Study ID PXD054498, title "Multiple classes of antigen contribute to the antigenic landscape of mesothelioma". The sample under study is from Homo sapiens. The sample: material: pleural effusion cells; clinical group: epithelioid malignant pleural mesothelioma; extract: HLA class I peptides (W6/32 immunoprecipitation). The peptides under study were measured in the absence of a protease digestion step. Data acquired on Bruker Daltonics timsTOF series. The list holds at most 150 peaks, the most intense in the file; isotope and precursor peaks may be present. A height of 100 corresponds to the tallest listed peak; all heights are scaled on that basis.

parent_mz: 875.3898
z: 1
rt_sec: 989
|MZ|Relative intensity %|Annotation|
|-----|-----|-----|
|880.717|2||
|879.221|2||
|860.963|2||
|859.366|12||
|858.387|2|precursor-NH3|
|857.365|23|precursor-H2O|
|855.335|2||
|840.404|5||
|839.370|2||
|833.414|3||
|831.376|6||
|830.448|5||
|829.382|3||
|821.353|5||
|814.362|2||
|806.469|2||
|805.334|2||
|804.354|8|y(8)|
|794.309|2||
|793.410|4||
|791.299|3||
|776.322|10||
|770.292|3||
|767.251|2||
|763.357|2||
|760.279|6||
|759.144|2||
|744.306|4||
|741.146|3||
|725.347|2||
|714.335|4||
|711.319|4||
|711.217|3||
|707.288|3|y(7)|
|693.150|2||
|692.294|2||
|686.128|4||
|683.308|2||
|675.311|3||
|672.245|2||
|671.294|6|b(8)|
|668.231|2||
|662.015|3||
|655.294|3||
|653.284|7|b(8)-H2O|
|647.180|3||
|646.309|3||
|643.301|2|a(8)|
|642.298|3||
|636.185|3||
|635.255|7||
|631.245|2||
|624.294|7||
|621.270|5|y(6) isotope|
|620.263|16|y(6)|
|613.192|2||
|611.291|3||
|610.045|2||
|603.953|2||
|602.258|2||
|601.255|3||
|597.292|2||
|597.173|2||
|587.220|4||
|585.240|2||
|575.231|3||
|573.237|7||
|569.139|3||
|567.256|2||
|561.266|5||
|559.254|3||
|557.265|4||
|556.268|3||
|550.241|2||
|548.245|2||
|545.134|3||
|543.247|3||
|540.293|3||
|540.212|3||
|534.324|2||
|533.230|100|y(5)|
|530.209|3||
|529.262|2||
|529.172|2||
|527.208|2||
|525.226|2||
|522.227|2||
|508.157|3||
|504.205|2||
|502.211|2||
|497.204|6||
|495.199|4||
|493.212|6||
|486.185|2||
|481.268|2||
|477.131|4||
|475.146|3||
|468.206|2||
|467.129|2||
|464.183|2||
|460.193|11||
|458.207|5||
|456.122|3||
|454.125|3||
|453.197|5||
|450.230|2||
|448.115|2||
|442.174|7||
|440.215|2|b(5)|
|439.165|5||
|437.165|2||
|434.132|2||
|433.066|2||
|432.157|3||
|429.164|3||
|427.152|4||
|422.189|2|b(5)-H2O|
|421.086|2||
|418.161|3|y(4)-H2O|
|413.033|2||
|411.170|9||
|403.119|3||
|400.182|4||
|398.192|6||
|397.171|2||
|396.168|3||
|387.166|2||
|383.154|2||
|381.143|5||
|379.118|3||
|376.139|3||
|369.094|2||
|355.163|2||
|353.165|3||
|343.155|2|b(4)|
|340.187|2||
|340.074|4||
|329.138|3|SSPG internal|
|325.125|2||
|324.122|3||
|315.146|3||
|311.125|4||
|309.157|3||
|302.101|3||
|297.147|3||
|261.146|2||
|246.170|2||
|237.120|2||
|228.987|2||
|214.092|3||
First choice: APSSPGSSW
Certainty: 0.99
Mods: none; Formula: C38H54N10O14; Precursor mass error: +0.5 ppm; Matched intensity: 30%; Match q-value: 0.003; Protein match: Akirin-1 (AKIRIN1, Q9H9L7); Species: Homo sapiens; Measured neutral mass: 874.383 Da